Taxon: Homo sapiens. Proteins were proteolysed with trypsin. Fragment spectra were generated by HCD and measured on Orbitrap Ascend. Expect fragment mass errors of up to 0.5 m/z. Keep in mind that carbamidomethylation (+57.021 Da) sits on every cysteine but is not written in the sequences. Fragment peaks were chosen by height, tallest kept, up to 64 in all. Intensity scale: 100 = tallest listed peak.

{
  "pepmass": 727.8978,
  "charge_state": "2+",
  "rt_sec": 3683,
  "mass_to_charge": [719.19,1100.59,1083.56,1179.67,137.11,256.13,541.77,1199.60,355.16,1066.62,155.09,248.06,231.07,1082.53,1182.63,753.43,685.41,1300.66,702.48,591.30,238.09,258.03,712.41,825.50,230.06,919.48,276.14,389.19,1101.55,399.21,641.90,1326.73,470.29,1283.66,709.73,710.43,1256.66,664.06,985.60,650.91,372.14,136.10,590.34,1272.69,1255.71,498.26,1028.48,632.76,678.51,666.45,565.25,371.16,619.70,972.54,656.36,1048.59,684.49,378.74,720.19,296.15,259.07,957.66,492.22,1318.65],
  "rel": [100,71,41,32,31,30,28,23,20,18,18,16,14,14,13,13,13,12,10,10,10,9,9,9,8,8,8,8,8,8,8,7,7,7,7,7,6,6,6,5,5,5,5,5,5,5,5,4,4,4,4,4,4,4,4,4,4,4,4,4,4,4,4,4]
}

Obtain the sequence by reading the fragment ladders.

The precursor is at m/z 727.8978, its charge is 2+, and its neutral mass is 1453.781 Da.

Reading from the C-terminal end, the y series starts at water plus a proton (19.018):
y(n) 155.09: +136.07 = a gap of unknown composition
y(n) 256.13: +101.04 = T
y(n) 355.16: +99.03 = V
y(n) 470.29: +115.13 = D
y(n) 656.36: +186.07 = W
y(n) 753.43: +97.07 = P
y(n) 919.48: +166.05 = a gap of unknown composition
y(n) 1066.62: +147.14 = F
y(n) 1179.67: +113.05 = L/I
y(n) 1326.73: +147.06 = F
From the final y ion to the full peptide (MH+): 128.06 = K/Q

b series, N-terminal residue first, counted from a proton (1.007):
b2 276.14: +275.13 = possibly C(+57.02) + D, or F + K/Q, or K/Q + M(+15.99) (order not shown)
b3 389.19: +113.05 = L/I
b(n) 702.48: +313.29 = a gap of unknown composition
b(n) 985.60: +283.12 = possibly P + W (order not shown)
b(n) 1100.59: +114.99 = D
b(n) 1199.60: +99.01 = V
b(n) 1300.66: +101.06 = T
MH+ minus water minus the last b ion: 136.12 = a gap of unknown composition

So far the sequence reads (K/Q)FLF{166.05}PWDVT{136.07}, with masses in place of the unread parts. L is written for L/I.

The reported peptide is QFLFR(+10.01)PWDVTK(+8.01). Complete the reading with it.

- R(+10.01): calculated 166.109, observed 166.05
- K(+8.01): calculated 136.109, observed 136.07
Peptide mass: 1453.784 Da (calculated).

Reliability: secure, 99%
Identified fragments:
m/z 719.19: p-18^2+
m/z 1100.59: b8
m/z 1083.56: b8-17
m/z 1179.67: y9
m/z 137.11: y1-18
m/z 256.13: y2
m/z 1199.60: b9
m/z 355.16: y3
m/z 1066.62: y8
m/z 155.09: y1
m/z 248.06: a2
m/z 1082.53: b8-18
m/z 1182.63: b9-17
m/z 753.43: y6
m/z 685.41: b5-17
m/z 1300.66: b10
m/z 702.48: b5
m/z 238.09: y2-18
m/z 258.03: b2-18
m/z 919.48: y7
m/z 276.14: b2
m/z 389.19: b3
m/z 1101.55: b8 iso1
m/z 1326.73: y10
m/z 470.29: y4
m/z 1283.66: b10-17
m/z 664.06: y10^2+
m/z 985.60: b7
m/z 372.14: b3-17
m/z 590.34: y9^2+
m/z 1272.69: a10
m/z 371.16: b3-18
m/z 656.36: y5
m/z 1048.59: y8-18
m/z 684.49: b5-18